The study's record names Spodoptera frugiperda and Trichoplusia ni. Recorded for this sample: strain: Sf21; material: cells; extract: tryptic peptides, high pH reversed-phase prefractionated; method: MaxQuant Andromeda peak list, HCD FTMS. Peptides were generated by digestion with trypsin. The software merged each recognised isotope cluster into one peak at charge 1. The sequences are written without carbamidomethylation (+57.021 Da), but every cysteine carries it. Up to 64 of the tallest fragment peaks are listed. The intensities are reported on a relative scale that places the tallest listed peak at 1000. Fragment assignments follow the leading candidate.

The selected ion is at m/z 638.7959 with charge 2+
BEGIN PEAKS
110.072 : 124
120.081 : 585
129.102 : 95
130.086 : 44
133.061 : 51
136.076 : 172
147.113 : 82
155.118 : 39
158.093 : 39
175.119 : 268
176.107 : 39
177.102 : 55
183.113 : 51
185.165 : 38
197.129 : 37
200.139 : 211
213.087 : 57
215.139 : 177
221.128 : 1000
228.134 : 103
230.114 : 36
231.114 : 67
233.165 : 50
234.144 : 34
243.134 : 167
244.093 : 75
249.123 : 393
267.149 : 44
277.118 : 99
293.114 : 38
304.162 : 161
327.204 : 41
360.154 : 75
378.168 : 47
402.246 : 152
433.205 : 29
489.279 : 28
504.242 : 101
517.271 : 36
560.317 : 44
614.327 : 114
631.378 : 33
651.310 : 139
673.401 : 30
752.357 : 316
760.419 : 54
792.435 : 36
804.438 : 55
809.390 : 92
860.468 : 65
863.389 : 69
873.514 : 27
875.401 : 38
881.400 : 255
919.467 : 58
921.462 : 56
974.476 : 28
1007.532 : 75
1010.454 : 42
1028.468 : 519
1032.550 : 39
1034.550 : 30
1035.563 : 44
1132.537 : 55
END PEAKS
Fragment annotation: 175.119 [y1]; 304.162 [y2]; 433.205 [y3]; 504.242 [y4]; 651.310 [y5]; 752.357 [y6]; 881.400 [y7]; 1028.468 [y8]; 249.123 [b2]; 158.093 [y1-NH3]; 863.389 [y7-H2O]; 1010.454 [y8-H2O]; 231.114 [b2-H2O]; 221.128 [a2]; 277.118 [int(FE)]; 360.154 [int(FET-H2O)]; 378.168 [int(FET)]; 120.081 [imm F]
ID: TFFETFAEER
Confidence: almost certain
Other possibilities: nothing close
Modifications: none; Molecular formula: C59H81N13O19; Matched intensity: 58%; Bond coverage: 8 of 9; Measured neutral mass: 1275.577 Da; Order not fixed by the main ion series: T1-F2